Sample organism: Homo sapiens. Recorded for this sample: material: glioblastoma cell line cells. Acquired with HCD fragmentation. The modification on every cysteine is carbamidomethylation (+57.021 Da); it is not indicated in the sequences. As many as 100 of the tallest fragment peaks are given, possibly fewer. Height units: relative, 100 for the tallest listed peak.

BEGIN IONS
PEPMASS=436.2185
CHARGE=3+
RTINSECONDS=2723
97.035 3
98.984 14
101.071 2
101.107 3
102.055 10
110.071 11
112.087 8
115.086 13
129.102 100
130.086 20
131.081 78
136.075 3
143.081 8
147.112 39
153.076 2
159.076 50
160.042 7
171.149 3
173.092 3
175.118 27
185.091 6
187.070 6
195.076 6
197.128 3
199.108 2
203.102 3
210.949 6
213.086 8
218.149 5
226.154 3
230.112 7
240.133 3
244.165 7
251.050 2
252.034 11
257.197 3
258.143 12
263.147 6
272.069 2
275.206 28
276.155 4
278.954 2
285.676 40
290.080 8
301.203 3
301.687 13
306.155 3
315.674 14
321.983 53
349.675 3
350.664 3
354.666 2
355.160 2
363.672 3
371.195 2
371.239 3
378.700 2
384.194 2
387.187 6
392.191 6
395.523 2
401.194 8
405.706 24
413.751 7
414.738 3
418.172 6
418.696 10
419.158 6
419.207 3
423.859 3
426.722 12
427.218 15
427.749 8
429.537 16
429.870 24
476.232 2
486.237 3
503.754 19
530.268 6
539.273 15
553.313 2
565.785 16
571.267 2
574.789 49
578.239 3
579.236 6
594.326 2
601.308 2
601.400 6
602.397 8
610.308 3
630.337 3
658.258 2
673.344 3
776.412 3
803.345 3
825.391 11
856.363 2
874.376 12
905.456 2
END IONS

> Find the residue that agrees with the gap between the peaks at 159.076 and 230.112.
Peak-to-peak difference 71.036; matches alanine (A), residue mass 71.037.

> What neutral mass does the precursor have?
Applying (m/z − 1.00728) × 3 yields 1305.634 Da.

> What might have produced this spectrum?
SAAATEEEKDKK
Match confidence: confident, 99%

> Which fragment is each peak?
147.112 (y1); 275.206 (y2); 776.412 (y6); 905.456 (y7); 503.754 (y8(2+)); 539.273 (y9(2+)); 574.789 (y10(2+)); 610.308 (y11(2+)); 159.076 (b2); 230.112 (b3); 129.102 (y1-H2O); 130.086 (y1-NH3); 257.197 (y2-H2O); 630.337 (y5-NH3); 315.674 (y5-NH3(2+)); 530.268 (y9-H2O(2+)); 565.785 (y10-H2O(2+)); 601.308 (y11-H2O(2+)); 131.081 (a2); 387.187 (EEK internal); 101.107 (imm. K); 102.055 (imm. E)

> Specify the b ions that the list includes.
b2 and b3.

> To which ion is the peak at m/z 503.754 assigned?
The peak at m/z 503.754 is the ion y8(2+), which here means the last 8 residues (TEEEKDKK), charge 2+.

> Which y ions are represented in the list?
y1, y2, y6, y7, y8, y9, y10 and y11.

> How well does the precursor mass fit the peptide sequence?
That is an error of -5.8 ppm, since the calculated m/z is 436.2210.